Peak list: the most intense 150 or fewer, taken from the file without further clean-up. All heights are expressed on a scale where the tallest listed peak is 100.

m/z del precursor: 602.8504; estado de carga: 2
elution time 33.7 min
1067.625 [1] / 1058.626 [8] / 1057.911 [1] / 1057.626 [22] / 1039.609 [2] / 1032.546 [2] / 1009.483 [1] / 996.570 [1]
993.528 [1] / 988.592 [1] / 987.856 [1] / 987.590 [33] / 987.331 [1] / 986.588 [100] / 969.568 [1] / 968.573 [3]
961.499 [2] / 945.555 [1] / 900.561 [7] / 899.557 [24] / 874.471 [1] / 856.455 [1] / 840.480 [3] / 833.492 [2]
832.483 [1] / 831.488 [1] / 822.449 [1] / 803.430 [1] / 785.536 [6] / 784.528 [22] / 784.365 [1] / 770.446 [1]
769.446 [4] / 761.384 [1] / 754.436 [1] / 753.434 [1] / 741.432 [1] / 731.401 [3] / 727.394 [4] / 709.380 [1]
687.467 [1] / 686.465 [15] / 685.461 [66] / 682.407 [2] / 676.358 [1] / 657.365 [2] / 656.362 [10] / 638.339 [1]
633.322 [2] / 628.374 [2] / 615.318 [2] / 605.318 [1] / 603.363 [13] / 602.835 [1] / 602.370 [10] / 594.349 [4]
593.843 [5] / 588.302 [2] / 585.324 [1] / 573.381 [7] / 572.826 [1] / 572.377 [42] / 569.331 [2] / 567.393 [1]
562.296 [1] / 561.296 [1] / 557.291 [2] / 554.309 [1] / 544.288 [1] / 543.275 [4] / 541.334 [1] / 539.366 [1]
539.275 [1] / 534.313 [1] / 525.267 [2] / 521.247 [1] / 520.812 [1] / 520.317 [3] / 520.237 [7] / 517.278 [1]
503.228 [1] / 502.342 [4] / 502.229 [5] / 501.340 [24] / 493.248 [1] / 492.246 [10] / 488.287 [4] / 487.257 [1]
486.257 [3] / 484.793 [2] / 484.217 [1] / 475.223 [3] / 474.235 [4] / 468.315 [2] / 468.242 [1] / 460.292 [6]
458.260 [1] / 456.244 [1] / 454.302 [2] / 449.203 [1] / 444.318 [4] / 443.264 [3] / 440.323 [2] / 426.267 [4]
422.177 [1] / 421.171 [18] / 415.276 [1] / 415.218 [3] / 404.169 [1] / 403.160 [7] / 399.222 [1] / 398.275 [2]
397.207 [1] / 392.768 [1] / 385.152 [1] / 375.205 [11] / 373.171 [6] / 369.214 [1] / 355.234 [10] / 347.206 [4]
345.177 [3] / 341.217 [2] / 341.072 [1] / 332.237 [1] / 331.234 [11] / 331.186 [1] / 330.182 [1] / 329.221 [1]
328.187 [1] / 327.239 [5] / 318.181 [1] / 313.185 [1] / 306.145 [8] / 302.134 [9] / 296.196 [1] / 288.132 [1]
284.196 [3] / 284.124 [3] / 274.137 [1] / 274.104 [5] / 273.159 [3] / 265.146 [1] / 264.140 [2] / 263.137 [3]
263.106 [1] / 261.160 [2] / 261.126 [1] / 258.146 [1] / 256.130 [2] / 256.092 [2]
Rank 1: FASDVLAGLIAK, probability 0.99
Mods: none
Chemical formula: C56H93N13O16
Calculated mass: 1203.6863 Da
Mass error: -0.1 ppm
Matched intensity: 72%
From protein: oxoglutarate dehydrogenase (succinyl-transferring) (sucA, Q1CZK3)
Position in protein: 872-883
Precursor neutral mass: 1203.686 Da
Ions assigned: 331.234 is y3, 444.318 is y4, 501.340 is y5, 572.377 is y6, 685.461 is y7, 784.528 is y8, 392.768 is y8++, 899.557 is y9, 986.588 is y10, 1057.626 is y11, 306.145 is b3, 421.171 is b4, 520.237 is b5, 633.322 is b6, 761.384 is b8, 874.471 is b9, 968.573 is y10-H2O, 484.793 is y10-H2O++, 1039.609 is y11-H2O, 288.132 is b3-H2O, 403.160 is b4-H2O, 502.229 is b5-H2O, 615.318 is b6-H2O, 856.455 is b9-H2O, 492.246 is a5, 593.843 is p-H2O++, 256.092 is int(ASD-H2O), 274.104 is int(ASD), 284.124 is int(SDV-H2O), 284.196 is int(VLA), 302.134 is int(SDV), 328.187 is int(DVL), 341.217 is int(VLAG), 355.234 is int(LAGL), 373.171 is int(ASDV), 399.222 is int(DVLA), 415.218 is int(SDVL), 332.237 is y3 isotope, 422.177 is b4 isotope, 493.248 is a5 isotope, 502.342 is y5 isotope, 503.228 is b5-H2O isotope, 573.381 is y6 isotope, 594.349 is p-H2O++ isotope, 686.465 is y7 isotope, 687.467 is y7 2nd isotope, 785.536 is y8 isotope, 900.561 is y9 isotope, 987.590 is y10 isotope, 988.592 is y10 2nd isotope, 1058.626 is y11 isotope

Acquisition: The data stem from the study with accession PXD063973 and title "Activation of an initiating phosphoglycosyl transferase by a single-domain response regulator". Species sampled: Myxococcus xanthus DK 1622. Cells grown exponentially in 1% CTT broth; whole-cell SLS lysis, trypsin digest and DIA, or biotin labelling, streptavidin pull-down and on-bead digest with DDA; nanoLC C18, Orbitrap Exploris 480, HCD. Experimental condition: strain: DK1622 background; material: cells. Protease used: trypsin. Mass spectrometer Orbitrap Exploris 480, fragmentation HCD.